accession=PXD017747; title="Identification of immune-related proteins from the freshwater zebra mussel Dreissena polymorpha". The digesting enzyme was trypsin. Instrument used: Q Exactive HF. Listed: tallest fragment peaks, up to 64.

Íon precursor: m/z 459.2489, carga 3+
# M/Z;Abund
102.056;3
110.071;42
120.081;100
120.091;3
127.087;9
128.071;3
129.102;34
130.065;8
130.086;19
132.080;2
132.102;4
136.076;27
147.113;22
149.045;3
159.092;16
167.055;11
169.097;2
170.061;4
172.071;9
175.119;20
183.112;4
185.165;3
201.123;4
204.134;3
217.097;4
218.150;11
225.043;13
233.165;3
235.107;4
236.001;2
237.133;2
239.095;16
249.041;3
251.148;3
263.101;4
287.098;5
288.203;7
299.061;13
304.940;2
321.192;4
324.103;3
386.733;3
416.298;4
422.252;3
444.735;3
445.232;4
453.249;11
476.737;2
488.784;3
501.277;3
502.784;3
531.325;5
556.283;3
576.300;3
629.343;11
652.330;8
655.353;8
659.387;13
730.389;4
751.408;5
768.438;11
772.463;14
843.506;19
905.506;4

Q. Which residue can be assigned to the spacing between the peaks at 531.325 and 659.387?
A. The residue mass of glutamine (Q) is 128.059, which matches the gap of 128.062.

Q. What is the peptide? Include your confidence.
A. FDGNVALQDKIR (99%)

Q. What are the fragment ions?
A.
- 120.081: immonium F
- 175.119: y1
- 235.107: a2
- 263.101: b2
- 287.098: internal DGN
- 288.203: y2
- 321.192: y5-H2O++
- 386.733: y6++
- 416.298: y3
- 422.252: y7++
- 453.249: precursor-H2O+++
- 531.325: y4
- 659.387: y5
- 772.463: y6
- 843.506: y7

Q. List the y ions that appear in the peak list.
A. y1, y2, y3, y4, y5, y6 and y7.

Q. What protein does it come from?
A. Alpha-macroglobulin-like TED domain-containing protein (DPMN_108718, A0A9D4K911), residues 50 to 61.